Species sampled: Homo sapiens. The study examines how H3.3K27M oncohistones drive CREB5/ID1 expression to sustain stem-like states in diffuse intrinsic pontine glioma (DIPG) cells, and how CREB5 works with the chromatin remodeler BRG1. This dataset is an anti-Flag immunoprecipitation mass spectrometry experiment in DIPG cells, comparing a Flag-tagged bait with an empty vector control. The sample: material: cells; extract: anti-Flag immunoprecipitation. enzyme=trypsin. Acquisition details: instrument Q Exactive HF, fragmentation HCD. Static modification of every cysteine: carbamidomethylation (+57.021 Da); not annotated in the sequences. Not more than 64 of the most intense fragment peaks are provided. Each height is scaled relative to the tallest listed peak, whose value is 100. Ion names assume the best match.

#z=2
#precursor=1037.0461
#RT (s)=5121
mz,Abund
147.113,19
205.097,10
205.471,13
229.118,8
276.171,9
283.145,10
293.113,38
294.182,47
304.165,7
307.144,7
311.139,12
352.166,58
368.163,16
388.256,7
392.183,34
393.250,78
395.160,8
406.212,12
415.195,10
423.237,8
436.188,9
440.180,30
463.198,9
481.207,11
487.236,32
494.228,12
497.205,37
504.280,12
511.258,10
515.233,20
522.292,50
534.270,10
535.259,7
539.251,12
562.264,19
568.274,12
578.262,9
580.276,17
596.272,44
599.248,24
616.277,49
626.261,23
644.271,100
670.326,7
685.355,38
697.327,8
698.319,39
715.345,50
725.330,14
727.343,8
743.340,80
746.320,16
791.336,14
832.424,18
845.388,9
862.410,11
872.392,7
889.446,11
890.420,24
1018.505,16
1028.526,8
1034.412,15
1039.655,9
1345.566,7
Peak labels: none made
Match: not identified